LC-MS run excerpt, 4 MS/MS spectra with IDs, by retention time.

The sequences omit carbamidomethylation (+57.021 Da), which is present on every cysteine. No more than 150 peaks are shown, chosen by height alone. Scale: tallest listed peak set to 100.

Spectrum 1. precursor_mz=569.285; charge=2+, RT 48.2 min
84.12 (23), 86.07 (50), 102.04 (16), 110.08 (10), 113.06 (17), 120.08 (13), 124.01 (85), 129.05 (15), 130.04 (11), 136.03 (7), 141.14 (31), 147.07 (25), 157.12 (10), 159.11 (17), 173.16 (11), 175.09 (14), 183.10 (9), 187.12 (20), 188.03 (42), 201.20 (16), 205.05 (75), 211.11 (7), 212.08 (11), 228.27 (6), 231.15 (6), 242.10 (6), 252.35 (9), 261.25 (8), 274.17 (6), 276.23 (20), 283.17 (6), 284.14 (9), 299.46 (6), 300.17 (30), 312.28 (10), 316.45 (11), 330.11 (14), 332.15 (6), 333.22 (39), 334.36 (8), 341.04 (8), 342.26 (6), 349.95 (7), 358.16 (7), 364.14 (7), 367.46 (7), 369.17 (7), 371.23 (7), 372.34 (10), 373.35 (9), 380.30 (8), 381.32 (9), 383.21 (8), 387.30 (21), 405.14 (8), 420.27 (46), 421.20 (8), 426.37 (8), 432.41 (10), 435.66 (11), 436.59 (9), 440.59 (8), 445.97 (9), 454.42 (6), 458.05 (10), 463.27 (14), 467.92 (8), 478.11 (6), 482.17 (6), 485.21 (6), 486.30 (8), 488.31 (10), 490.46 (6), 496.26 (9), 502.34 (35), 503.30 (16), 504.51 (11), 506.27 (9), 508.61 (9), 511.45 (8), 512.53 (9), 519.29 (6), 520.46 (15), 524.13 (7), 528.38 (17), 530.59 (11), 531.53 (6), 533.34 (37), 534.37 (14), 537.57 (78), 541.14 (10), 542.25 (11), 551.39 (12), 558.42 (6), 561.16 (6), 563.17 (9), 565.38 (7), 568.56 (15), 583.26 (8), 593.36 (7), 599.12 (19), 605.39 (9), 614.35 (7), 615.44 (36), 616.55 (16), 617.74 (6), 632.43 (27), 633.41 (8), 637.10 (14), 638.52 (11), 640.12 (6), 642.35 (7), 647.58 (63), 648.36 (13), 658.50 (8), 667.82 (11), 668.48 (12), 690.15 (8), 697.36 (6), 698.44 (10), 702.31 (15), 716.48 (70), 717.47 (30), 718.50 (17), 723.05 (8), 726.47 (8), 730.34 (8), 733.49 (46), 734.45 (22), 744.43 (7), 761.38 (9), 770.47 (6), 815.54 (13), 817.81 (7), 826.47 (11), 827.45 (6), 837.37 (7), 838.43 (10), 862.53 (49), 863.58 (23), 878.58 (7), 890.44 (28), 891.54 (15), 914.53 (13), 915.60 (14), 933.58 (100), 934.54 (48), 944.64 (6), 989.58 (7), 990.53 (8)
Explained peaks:
147.07 → y1 +K
333.22 → y2 +W
420.27 → y3 +S
533.34 → y4 +L
632.43 → y5 +V
733.49 → y6 +T
862.53 → y7 +E
933.58 → y8 +A
205.05 → b2 +GM(+15.99)
276.23 → b3 +A
405.14 → b4 +E
506.27 → b5 +T
605.39 → b6 +V
614.35 → y5-H2O
187.12 → b2-H2O
86.07 → imm(L/I)
159.11 → imm(W)
421.20 → y3 isotope
534.37 → y4 isotope
633.41 → y5 isotope
734.45 → y6 isotope
863.58 → y7 isotope
934.54 → y8 isotope
Putative IDs:
- GM(+15.99)AETVLSWK (0.99)

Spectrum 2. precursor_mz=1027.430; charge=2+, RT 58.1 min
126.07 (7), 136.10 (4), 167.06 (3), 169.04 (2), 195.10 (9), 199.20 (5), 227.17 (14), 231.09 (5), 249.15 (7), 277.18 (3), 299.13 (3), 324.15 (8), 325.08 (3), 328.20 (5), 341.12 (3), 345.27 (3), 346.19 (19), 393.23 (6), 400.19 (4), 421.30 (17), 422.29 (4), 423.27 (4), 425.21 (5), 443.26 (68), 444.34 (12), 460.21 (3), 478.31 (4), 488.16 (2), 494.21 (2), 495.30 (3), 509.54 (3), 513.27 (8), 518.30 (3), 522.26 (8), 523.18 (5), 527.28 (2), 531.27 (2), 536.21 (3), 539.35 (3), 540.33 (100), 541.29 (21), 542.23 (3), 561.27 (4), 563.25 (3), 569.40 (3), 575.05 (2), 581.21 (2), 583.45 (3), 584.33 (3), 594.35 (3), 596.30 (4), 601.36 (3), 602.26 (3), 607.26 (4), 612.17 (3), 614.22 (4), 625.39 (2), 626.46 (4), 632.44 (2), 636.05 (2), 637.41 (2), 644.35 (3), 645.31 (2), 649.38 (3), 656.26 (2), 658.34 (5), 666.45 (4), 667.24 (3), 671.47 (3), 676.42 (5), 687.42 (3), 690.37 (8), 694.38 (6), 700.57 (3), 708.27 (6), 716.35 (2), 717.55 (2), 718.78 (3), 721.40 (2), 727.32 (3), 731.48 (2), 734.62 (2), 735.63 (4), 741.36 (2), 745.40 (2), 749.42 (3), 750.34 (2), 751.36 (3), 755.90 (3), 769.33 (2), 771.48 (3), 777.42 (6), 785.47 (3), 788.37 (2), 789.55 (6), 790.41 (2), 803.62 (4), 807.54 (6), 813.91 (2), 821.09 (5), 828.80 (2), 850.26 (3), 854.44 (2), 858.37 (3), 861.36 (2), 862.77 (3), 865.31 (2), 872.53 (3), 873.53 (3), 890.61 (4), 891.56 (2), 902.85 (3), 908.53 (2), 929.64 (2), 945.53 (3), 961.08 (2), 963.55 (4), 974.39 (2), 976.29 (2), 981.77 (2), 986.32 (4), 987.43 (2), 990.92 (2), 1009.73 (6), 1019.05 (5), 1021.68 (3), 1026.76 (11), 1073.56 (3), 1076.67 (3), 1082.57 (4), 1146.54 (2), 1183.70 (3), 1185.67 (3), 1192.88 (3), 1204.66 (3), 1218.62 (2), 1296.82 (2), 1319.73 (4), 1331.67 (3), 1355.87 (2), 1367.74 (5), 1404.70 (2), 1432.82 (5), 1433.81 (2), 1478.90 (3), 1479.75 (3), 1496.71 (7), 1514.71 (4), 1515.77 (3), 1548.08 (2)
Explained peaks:
443.26 → y4
540.33 → y5 +P
687.42 → y6 +M(+15.99)
1146.54 → y11
277.18 → b2 +LY
421.30 → b4 +SG
536.21 → b5 +D
694.38 → b7 +GT
908.53 → b9 +LT
1514.71 → b15
328.20 → y3-H2O
425.21 → y4-H2O
522.26 → y5-H2O
518.30 → b5-H2O
676.42 → b7-H2O
1496.71 → b15-H2O
393.23 → a4
666.45 → a7
346.19 → y3 or b3-H2O
136.10 → imm(Y)
422.29 → b4 isotope
444.34 → y4 isotope
541.29 → y5 isotope
1515.77 → b15 isotope
Putative IDs:
- LYSGDGTLTGGDDDM(+15.99)PPPET (0.99)

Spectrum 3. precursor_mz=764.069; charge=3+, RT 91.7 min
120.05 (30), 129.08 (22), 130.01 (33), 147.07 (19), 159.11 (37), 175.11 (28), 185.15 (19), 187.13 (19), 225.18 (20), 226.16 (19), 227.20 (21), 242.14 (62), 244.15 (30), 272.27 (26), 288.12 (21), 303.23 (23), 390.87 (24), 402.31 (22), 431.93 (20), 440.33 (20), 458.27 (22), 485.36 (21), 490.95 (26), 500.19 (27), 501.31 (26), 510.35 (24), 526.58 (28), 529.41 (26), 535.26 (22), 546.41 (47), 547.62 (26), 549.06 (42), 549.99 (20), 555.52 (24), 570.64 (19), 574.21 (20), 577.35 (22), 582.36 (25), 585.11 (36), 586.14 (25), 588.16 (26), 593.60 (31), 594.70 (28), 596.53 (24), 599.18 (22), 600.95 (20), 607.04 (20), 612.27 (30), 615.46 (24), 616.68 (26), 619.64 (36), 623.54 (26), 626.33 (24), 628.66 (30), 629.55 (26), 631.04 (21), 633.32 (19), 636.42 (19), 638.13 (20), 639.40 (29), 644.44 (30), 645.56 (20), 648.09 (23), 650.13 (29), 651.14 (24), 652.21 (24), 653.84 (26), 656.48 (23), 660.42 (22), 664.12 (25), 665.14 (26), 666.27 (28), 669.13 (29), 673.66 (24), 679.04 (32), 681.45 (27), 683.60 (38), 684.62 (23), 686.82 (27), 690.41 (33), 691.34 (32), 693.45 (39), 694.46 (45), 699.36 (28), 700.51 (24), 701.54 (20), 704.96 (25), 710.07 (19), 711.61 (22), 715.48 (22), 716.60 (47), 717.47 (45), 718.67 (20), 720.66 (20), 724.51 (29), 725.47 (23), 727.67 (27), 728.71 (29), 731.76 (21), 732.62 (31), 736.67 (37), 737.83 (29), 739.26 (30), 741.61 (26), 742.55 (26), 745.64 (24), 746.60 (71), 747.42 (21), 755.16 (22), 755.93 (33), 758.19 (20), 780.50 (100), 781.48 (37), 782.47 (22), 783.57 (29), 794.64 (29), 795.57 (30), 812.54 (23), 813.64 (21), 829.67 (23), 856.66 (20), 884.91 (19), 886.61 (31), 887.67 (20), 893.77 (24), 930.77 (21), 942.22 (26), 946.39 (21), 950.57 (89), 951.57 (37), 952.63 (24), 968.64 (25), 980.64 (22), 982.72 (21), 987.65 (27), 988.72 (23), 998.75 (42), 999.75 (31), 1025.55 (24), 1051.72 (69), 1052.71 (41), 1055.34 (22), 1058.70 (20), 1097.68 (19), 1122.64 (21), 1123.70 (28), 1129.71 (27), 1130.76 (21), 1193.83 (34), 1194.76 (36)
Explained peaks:
175.11 → y1 +R
303.23 → y3 +GA
402.31 → y4 +V
546.41 → y6 +GS
693.45 → y7 +M(+15.99)
780.50 → y8 +S
950.57 → y10 +GI
1051.72 → y11 +T
526.58 → y11++
1122.64 → y12 +A
1193.83 → y13 +A
968.64 → y20++
242.14 → b2 +LQ
711.61 → b7
812.54 → b8 +T
998.75 → b9 +W
1097.68 → b10 +V
585.11 → b11++ +A
755.93 → b15++
1058.70 → b22++
980.64 → b9-H2O
159.11 → imm(W)
781.48 → y8 isotope
951.57 → y10 isotope
999.75 → b9 isotope
1052.71 → y11 isotope
Putative IDs:
- LQLGGELTWVAATGISM(+15.99)GSVGAR (0.98)

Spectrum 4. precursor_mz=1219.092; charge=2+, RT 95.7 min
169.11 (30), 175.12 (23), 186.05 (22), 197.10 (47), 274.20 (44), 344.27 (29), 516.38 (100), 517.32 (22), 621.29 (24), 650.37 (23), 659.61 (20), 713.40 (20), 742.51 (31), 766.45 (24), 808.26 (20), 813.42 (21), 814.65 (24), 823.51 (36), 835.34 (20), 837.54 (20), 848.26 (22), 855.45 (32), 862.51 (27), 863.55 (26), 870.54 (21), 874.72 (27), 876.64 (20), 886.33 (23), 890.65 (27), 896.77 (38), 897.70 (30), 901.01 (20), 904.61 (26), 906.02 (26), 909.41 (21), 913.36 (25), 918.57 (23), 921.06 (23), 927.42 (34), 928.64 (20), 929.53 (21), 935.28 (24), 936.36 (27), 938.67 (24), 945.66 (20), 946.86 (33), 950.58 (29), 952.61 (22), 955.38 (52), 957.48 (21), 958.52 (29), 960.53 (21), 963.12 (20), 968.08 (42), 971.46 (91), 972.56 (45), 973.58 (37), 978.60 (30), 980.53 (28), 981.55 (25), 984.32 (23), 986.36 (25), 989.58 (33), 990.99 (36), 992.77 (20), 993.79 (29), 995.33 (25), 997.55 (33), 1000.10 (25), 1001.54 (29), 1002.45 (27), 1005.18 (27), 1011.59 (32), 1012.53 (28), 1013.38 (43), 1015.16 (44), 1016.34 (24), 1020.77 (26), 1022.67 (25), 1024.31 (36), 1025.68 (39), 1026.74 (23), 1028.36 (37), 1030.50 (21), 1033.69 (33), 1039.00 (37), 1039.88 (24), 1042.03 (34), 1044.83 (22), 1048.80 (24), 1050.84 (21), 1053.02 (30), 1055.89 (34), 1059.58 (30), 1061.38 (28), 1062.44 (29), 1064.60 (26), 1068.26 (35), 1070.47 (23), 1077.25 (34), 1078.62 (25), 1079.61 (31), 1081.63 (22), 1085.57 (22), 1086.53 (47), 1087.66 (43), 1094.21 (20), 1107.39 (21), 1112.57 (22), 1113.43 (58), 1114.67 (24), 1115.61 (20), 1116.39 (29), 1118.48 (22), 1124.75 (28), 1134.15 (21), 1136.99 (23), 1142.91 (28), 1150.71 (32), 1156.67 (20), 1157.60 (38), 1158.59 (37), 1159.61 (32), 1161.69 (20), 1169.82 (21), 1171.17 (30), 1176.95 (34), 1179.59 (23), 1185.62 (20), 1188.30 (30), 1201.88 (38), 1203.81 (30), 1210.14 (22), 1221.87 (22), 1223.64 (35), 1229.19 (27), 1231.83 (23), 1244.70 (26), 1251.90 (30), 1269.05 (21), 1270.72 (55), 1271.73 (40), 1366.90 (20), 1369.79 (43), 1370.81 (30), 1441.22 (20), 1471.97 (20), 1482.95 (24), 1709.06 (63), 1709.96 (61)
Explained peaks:
175.12 → y1 +R
274.20 → y2 +V
650.37 → y5 +TCD
813.42 → y6 +Y
971.46 → y8 +SA
1086.53 → y9 +D
1157.60 → y10 +A
1270.72 → y11 +L
1369.79 → y12 +V
1482.95 → y13 +I
1709.06 → y15 +PE
1112.57 → y20++
955.38 → b9
197.10 → b2-NH3
1210.14 → precursor-H2O++
972.56 → y8 isotope
1271.73 → y11 isotope
1370.81 → y12 isotope
1709.96 → y15 isotope
Putative IDs:
- NVPVFGDPEIVLADSAYTCDVR (0.90)

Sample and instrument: The specimen is from Toxoplasma gondii. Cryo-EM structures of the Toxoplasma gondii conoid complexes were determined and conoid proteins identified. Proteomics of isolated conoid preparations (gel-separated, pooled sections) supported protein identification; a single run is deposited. The protease used was trypsin. Measurements were performed with Orbitrap Eclipse as the instrument. The fragment scans are low resolution (about ±0.5 m/z).